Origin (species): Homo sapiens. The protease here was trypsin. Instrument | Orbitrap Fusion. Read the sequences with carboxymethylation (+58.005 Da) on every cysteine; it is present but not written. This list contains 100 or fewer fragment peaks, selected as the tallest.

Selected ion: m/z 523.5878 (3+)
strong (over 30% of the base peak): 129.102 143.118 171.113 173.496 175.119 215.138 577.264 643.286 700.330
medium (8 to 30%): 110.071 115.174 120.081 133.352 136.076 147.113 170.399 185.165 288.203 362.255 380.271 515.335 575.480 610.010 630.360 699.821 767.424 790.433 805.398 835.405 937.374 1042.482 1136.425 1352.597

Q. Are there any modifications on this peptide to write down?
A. Nope.

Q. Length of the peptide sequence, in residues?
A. Residues: 13.

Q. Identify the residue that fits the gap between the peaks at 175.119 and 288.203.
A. Here the gap is 113.084, a match for leucine or isoleucine (L/I) with its residue mass of 113.084.

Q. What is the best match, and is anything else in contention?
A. AVIDQCNHDNILR (secure)

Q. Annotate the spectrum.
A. Imm-H 110.071, a(2)+ 143.118, b(2)+ 171.113, y(1)+ 175.119, y(2)+ 288.203, y(4)+ 515.335, y(9)-NH3++ 577.264, y(5)+ 630.360, y(10)++ 643.286, y(11)++ 699.821, y(6)+ 767.424, y(8)+ 1042.482

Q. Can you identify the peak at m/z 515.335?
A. m/z 515.335 represents y(4)+, namely the last 4 residues (NILR), charge 1+.